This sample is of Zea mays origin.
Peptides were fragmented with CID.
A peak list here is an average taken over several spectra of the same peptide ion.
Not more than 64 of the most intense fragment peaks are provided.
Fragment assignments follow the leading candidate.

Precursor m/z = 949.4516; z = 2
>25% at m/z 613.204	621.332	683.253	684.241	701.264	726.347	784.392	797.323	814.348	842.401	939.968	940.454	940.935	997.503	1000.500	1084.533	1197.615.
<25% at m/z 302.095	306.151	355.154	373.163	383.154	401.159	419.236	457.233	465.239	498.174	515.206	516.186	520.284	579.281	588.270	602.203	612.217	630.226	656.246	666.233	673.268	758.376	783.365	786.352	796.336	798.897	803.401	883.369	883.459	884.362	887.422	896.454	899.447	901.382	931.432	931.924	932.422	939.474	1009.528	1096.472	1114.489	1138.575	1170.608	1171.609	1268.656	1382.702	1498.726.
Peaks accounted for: 302.095 is b3, 306.151 is y2, 373.163 is a4, 383.154 is b4-H2O, 401.159 is b4, 419.236 is y3, 498.174 is b5-H2O, 516.186 is b5, 520.284 is y4, 612.217 is b6-H2O, 613.204 is b6-NH3, 621.332 is y5, 630.226 is b6, 673.268 is a7, 683.253 is b7-H2O, 684.241 is b7-NH3, 701.264 is b7, 784.392 is y6, 786.352 is a8, 796.336 is b8-H2O, 797.323 is b8-NH3, 798.897 is y14++, 814.348 is b8, 883.369 is b9-H2O, 883.459 is y7, 884.362 is b9-NH3, 901.382 is b9, 940.935 is parent-NH3++, 997.503 is y8, 1084.533 is y9, 1096.472 is b11-H2O, 1114.489 is b11, 1197.615 is y10, 1268.656 is y11, 1382.702 is y12
Putative peptide: EGDVDNALSNVYTTLMR (prob. 99%)
Modified residues: none
Formula: C79H128N22O30S
Monoisotopic mass: 1896.8887 Da